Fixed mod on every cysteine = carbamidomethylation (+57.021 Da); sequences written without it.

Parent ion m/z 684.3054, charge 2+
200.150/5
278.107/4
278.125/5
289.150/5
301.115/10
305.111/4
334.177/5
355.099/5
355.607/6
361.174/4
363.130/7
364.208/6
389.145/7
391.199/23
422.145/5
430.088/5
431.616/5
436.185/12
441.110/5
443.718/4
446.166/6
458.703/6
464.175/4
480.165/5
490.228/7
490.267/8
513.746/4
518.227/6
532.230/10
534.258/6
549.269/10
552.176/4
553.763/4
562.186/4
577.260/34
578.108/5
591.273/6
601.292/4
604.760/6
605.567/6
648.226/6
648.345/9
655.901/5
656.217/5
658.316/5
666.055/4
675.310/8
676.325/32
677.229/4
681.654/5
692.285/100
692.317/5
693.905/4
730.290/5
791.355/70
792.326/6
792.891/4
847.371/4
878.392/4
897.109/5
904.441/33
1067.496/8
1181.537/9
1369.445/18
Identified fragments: y4 at 490.228, y6 at 692.285, y8 at 904.441, y9 at 1067.496, y9 2+ at 534.258, y11 at 1181.537, y11 2+ at 591.273, b4 at 301.115, b5 at 464.175, b6 at 577.260, b7 at 676.325, b8 at 791.355, b9 at 878.392, y8-H2O 2+ at 443.718, y10-H2O 2+ at 553.763, b5-H2O at 446.166, b7-H2O at 658.316, a5 at 436.185, a6 at 549.269, precursor-H2O 2+ at 675.310, int(GYL) at 334.177, int(GGYL) at 391.199
Candidate sequences:
1) GEGGYLVN[+0.9840]SEGER | probable
Theoretical neutral mass: 1366.6001 Da
Mass error: -2.8 ppm
Share of listed intensity explained: 63%
Backbone bonds with an ion: 7 of 12
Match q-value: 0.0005
Protein: Succinate dehydrogenase flavoprotein subunit (sdhA, Q57AZ4)
Residues: 274-286
Protein's organism: Brucella abortus

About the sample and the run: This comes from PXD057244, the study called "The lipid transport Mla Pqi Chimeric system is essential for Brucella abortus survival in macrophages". Source species: Brucella abortus. Conditions of this sample: material: cell lysate; extract: Strep-tag affinity pull-down of MpcA (MagStrep XT beads). Peptides were generated by digestion with trypsin. The measurements were made on timsTOF Pro.